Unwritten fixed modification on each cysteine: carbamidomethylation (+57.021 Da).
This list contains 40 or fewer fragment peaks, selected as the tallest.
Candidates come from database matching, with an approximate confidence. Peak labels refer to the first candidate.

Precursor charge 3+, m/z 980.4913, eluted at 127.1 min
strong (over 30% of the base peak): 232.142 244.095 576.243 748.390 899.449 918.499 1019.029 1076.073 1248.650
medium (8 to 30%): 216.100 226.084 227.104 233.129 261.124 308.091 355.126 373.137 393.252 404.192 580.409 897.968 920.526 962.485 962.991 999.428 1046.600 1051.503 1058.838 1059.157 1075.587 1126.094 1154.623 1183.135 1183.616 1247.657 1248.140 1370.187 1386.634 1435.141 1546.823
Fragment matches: 393.25 [y3] | 748.39 [y6] | 918.50 [y8] | 1046.60 [y9] | 1546.82 [y13] | 897.97 [y15²⁺] | 962.49 [y16²⁺] | 1019.03 [y17²⁺] | 1075.59 [y18²⁺] | 1126.09 [y19²⁺] | 1183.14 [y20²⁺] | 1247.66 [y21²⁺] | 999.43 [b9-NH3] | 216.10 [int(NT)] | 226.08 [int(NE-H2O)] | 227.10 [int(PE)] | 244.10 [int(NE)] | 355.13 [int(NEE-H2O)] | 373.14 [int(NEE)]
First choice: AMNEENTILEFTEEELKGLPEEFVK [0.90]
PTMs: none | Molecular formula: C130H203N29O46S | Theoretical neutral mass: 2938.4158 Da | Matched intensity: 56% | Cleavages seen: 12 of 24 | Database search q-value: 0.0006 | Neutral mass: 2938.452 Da | Order not fixed by the main ion series: A1-E4, F11-T12, E13-L16, G18-L19, P20-E22, F23-K25

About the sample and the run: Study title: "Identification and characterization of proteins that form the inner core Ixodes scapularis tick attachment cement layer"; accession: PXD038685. Species in the dataset: Ixodes scapularis and Oryctolagus cuniculus. Sample conditions: extract: urea protein extract, trypsin digest. Protease: trypsin. Instrument for these spectra: Q Exactive HF.